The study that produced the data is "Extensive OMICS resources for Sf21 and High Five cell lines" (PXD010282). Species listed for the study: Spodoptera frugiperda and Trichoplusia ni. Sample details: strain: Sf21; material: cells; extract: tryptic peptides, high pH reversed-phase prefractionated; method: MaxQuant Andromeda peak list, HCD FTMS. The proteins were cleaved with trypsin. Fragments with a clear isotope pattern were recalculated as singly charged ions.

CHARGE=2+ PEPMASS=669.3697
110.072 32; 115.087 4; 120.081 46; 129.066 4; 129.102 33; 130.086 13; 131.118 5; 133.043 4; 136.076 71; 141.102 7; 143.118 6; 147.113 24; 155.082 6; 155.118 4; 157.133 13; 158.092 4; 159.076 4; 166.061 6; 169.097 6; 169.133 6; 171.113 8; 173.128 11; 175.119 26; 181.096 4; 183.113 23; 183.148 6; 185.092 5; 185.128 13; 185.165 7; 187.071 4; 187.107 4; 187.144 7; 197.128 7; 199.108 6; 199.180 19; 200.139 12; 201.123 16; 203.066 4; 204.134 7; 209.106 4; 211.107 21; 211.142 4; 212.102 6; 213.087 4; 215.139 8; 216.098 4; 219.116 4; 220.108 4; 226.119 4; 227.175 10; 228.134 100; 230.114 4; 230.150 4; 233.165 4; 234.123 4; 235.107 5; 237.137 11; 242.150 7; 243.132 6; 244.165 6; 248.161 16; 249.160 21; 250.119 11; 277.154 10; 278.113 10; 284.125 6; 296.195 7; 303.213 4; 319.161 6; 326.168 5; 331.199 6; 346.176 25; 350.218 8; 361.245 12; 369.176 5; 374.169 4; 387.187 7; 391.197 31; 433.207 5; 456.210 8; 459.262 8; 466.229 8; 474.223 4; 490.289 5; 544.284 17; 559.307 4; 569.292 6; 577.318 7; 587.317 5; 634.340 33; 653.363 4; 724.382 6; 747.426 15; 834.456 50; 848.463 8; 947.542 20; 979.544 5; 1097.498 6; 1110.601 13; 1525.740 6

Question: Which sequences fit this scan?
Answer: LNYLSIGSELTK
Match confidence: 0.99

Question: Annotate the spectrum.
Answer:
y1 147.113
y2 248.161
y3 361.245
y4 490.289
y5 577.318
y6 634.340
y7 747.426
y8 834.456
y9 947.542
y10 1110.601
b2 228.134
b3 391.197
y1-H2O 129.102
y1-NH3 130.086
y2-H2O 230.150
y5-H2O 559.307
b2-NH3 211.107
b3-NH3 374.169
a2 200.139
internal IG-CO 143.118
internal IG 171.113
internal LS-CO 173.128
internal LS-H2O 183.113
internal LT-CO 187.144
internal LT-H2O 197.128
internal LS 201.123
internal LT 215.139
internal EL 243.132
internal YL-CO 249.160
internal NY-CO 250.119
internal YL 277.154
internal NY 278.113
internal IGSE 387.187
Y immonium 136.076

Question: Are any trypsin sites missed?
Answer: None present.

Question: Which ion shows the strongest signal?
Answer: What appears at m/z 228.134 is b2, namely the first 2 residues (LN), charge 1+.

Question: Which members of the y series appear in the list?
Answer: y1, y2, y3, y4, y5, y6, y7, y8, y9 and y10.